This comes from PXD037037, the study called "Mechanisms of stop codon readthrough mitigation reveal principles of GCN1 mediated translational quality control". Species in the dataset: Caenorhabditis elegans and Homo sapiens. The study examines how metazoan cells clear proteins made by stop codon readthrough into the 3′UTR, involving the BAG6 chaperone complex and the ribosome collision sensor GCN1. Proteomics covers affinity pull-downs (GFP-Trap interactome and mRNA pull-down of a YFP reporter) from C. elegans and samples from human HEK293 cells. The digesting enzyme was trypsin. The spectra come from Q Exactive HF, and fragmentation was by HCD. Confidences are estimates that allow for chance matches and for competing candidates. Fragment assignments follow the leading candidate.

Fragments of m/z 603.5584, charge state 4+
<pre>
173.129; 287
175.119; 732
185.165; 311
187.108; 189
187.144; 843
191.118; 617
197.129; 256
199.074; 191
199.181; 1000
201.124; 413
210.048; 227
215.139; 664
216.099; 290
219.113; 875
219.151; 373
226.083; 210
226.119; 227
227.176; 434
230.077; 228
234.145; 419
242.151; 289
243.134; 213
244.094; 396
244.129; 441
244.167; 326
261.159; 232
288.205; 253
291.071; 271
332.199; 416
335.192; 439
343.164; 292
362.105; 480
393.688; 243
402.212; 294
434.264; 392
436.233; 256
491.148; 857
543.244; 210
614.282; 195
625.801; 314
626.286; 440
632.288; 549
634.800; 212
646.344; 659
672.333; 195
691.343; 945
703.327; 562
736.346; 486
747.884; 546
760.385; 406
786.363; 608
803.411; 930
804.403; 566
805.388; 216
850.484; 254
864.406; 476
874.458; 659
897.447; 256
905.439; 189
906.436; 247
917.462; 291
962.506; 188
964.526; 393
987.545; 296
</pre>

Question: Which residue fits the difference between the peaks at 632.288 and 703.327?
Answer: The residue mass of alanine (A) is 71.037, which matches the gap of 71.039.

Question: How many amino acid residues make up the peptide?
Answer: The peptide is 22 residues long.

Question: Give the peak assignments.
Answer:
234.145: y2+
335.192: y3+
434.264: y4+
646.344: y6+
760.385: y7+
897.447: y8+
634.800: y11++
691.343: y12++
747.884: y13++
244.129: b2+
632.288: b6+
703.327: b7+
917.462: b9+
625.801: y11-H2O++
626.286: y11-NH3++
226.119: b2-H2O+
543.244: b5-H2O+
614.282: b6-H2O+
343.164: b7-H2O++
786.363: b8-H2O+
393.688: b8-H2O++

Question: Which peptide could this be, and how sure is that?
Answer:
1. KDDTTAATLLLQNEHNPDVTSK, 99%

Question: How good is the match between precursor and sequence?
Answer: The calculated m/z comes out at 603.5567, for an error of +2.9 ppm.

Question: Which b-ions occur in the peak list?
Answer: b2, b6, b7 and b9.

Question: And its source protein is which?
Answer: AO13 ankyrin (unc-44, Q17343, Caenorhabditis elegans), residues 204 to 225.